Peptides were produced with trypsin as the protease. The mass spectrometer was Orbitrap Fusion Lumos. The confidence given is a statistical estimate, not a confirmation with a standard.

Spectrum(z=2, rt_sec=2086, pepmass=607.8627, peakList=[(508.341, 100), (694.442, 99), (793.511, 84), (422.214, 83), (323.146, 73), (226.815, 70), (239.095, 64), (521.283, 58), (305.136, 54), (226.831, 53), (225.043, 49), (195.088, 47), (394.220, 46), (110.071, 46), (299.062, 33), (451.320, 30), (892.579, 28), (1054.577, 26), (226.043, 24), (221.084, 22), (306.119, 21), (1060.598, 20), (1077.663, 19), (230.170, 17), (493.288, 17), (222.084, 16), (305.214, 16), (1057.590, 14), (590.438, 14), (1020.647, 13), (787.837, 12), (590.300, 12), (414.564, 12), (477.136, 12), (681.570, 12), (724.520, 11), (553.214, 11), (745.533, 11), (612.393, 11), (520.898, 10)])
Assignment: HGQVVSVGK[TMTpro] (0.99)
Modified residues: a TMTpro tag on K9
Chemical formula: C47[13C]7H92N14[15N]2O15
Calculated mass: 1213.7104 Da
Error: +0.4 ppm
Bond coverage: 7 of 8
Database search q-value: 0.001
Precursor neutral mass: 1213.711 Da
Order not fixed by the main ion series: S6-V7
Matched peaks: 110.071 (imm. H), 195.088 (b2), 305.136 (b3-H2O), 305.214 (intact tag), 306.119 (b3-NH3), 323.146 (b3), 394.220 (a4), 422.214 (b4), 451.320 (y1), 493.288 (a5), 508.341 (y2), 521.283 (b5), 590.300 (b6-H2O), 694.442 (y4), 793.511 (y5), 892.579 (y6), 1077.663 (y8)